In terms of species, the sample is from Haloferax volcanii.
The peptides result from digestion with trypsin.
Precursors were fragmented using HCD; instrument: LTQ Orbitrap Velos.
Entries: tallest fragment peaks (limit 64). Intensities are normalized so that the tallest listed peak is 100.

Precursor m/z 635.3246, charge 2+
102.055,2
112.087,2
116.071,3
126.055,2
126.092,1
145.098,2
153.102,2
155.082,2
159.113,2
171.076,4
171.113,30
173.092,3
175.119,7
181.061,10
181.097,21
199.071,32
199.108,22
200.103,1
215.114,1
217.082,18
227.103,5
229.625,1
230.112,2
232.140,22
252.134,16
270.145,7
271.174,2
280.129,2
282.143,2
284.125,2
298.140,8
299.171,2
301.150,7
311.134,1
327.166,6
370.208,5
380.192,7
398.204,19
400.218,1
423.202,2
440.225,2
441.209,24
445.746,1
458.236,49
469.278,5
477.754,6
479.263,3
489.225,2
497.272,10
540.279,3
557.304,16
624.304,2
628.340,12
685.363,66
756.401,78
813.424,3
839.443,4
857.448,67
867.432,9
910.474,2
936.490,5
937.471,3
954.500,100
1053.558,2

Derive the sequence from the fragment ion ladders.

Precursor neutral mass is 1268.635 Da (m/z 635.3246, charge state 2+).

y series (read from the C-terminus; start 19.018, water plus a proton):
y1 175.119: +156.101 = R
y2 232.140: +57.021 = G
y4 458.236: +226.096 = a gap consistent with E + P
y5 557.304: +99.068 = V
y6 628.340: +71.036 = A
y7 685.363: +57.023 = G
y8 756.401: +71.038 = A
y9 857.448: +101.047 = T
y10 954.500: +97.052 = P
Last y ion to whole peptide (MH+): 315.14 = residues not identified by this step

These singly charged ions give only part of the sequence: <gap 315.14>PTAGAV<gap 226.096>GR.

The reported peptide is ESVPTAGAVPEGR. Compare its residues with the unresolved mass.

315.14: ESV, 315.143 by calculation
226.096: PE, 226.095 by calculation
The peptide's calculated mass is 1268.636 Da.

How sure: firm, 99%
Interpreted peaks:
175.119  y(1)
232.140  y(2)
458.236  y(4)
557.304  y(5)
628.340  y(6)
685.363  y(7)
756.401  y(8)
857.448  y(9)
954.500  y(10)
477.754  y(10) 2+
217.082  b(2)
215.114  y(2)-NH3
440.225  y(4)-H2O
441.209  y(4)-NH3
540.279  y(5)-NH3
839.443  y(9)-H2O
936.490  y(10)-H2O
937.471  y(10)-NH3
199.071  b(2)-H2O
298.140  b(3)-H2O
624.304  b(7)-H2O
102.055  a(1)
145.098  int. TA-CO
155.082  int. TA-H2O
171.113  int. AV
173.092  int. TA
181.097  int. PT-H2O
199.108  int. PT
200.103  int. AGA
227.103  int. PE
230.112  int. TAG
252.134  int. PTA-H2O
270.145  int. PTA
284.125  int. PEG
299.171  int. AGAV
301.150  int. TAGA
327.166  int. PTAG
398.204  int. PTAGA
497.272  int. PTAGAV
112.087  R-NH3 immonium